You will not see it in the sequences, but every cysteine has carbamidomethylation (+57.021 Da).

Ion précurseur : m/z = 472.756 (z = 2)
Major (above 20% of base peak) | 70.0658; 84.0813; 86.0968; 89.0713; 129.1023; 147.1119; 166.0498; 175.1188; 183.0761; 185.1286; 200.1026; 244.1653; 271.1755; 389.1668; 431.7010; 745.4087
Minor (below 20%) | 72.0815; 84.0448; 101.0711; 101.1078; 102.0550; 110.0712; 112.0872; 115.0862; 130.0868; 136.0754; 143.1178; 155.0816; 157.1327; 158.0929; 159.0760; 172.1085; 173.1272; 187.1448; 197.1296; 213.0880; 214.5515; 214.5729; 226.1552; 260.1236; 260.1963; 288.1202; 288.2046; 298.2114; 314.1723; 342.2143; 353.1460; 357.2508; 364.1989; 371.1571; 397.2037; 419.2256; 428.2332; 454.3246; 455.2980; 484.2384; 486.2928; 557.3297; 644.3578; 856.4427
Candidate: AQTSAELPK [0.99]
Mods: none
Intensity explained: 59%
Protein: Uncharacterized protein (DPMN_093801, A0A9D4L6F1)
Position in protein: 18-26
Organism: Dreissena polymorpha
Observed mass: 943.497 Da
Residues the ladder does not order: A1-Q2
Peak annotations:
- Imm-P, 70.0658
- Imm-E-18, 84.0448
- Imm-K-17, 84.0813
- Imm-L/I, 86.0968
- Imm-Q, 101.0711
- Imm-K, 101.1078
- Imm-E, 102.0550
- y1-18, 129.1023
- y1-17, 130.0868
- y1, 147.1119
- internal-SA, 159.0760
- a2, 172.1085
- b2-17, 183.0761
- b2, 200.1026
- y2-18, 226.1552
- y2, 244.1653
- internal-TSA, 260.1236
- internal-SAE, 288.1202
- y6-17(2+), 314.1723
- y3, 357.2508
- y7-18(2+), 364.1989
- b4-17, 371.1571
- internal-TSAE, 389.1668
- y8-18(2+), 428.2332
- y4, 486.2928
- y5, 557.3297
- y6, 644.3578
- y7, 745.4087
- y8-17, 856.4427

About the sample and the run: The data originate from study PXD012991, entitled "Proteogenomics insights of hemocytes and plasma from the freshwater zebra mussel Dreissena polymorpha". Sample from Dreissena polymorpha. Proteolysis: trypsin. Instrument | Q Exactive.